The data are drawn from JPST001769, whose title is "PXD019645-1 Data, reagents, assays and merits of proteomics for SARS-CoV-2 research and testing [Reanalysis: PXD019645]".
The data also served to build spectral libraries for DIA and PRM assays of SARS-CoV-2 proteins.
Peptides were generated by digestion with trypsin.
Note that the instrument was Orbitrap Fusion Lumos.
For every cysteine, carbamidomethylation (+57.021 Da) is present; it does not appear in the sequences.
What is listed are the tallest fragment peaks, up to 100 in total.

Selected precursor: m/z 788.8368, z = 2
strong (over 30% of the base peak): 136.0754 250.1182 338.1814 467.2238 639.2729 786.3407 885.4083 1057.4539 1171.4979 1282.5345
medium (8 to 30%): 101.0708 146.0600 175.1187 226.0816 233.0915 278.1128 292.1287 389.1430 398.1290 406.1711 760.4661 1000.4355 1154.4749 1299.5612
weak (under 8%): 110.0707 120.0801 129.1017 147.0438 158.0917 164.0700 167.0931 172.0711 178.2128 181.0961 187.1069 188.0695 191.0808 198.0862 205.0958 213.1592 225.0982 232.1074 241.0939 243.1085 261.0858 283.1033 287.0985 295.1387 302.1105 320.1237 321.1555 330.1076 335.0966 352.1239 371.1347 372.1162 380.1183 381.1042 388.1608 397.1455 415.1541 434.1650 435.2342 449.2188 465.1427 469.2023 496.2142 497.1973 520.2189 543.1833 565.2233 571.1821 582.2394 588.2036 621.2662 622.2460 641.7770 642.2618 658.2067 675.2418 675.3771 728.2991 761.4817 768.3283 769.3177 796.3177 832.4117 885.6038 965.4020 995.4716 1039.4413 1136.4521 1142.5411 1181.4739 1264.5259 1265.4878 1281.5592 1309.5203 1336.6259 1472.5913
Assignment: NYQNGDVFGDEYR - secure
Mods: none; Calculated mass: 1575.6590 Da; Precursor error: +0.0 ppm; Cleavages seen: 10 of 12; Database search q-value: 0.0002; Order not shown by the fragments: N1-Y2, G9-D10
Ions assigned:
101.07 → imm. Q
120.08 → imm. F
136.08 → imm. Y
158.09 → y1-NH3
172.07 → internal-NG
175.12 → y1
205.10 → internal-FG
243.11 → internal-QN
250.12 → a2
261.09 → b2-NH3
278.11 → b2
287.10 → internal-NGD
292.13 → internal-YQ
320.12 → internal-FGD
321.16 → y2-NH3
338.18 → y2
388.16 → b3-H2O
389.14 → b3-NH3
406.17 → b3
415.15 → internal-QNGD
467.22 → y3
520.22 → b4
565.22 → y4-NH3
621.27 → y5-H2O
622.25 → y5-NH3
639.27 → y5
675.24 → b6-NH3
768.33 → y6-H2O
769.32 → y6-NH3
786.34 → y6
885.41 → y7
1000.44 → y8
1039.44 → y9-H2O
1057.45 → y9
1154.47 → y10-NH3
1171.50 → y10
1282.53 → y11-NH3
1299.56 → y11